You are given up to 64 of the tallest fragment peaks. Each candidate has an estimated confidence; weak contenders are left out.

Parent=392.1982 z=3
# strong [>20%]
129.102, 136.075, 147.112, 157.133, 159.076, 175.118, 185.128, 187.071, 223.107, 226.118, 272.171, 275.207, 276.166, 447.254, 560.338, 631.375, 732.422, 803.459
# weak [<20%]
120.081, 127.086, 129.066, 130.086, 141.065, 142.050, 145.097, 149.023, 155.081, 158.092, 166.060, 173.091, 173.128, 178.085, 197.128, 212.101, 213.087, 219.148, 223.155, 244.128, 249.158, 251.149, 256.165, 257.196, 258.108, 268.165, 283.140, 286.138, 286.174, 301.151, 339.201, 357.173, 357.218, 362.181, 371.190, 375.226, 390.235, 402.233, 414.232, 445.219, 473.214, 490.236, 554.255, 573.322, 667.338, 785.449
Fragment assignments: 136.08: Y immonium; 158.09: y(1)-NH3; 175.12: y(1); 258.11: b(2); 276.17: y(2); 371.19: b(3); 490.24: b(4)-H2O; 554.26: y(4); 667.34: y(5)
Leading candidate: EQLHLYDTR (prob. 0.98)
Formula: C51H79N15O17
Theoretical neutral mass: 1173.5778 Da
Bond coverage: 6 of 8
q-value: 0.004
Taxon: Mus musculus
Observed mass: 1173.573 Da
Order taken from the database: E1-Q2, Y6-D7
Probably co-isolated: DAALATALGDKK (3+), giving 147.11: y(1); 187.07: b(2); 275.21: y(2); 390.24: y(3); 447.25: y(4); 560.34: y(5); 631.38: y(6); 732.42: y(7); 803.46: y(8)

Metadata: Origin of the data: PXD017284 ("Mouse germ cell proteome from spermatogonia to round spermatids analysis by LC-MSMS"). Source species: Mus musculus. Sample details: material: male germ cells; fraction: fraction 1. Proteins were proteolysed with trypsin. Instrument: Q Exactive HF, HCD.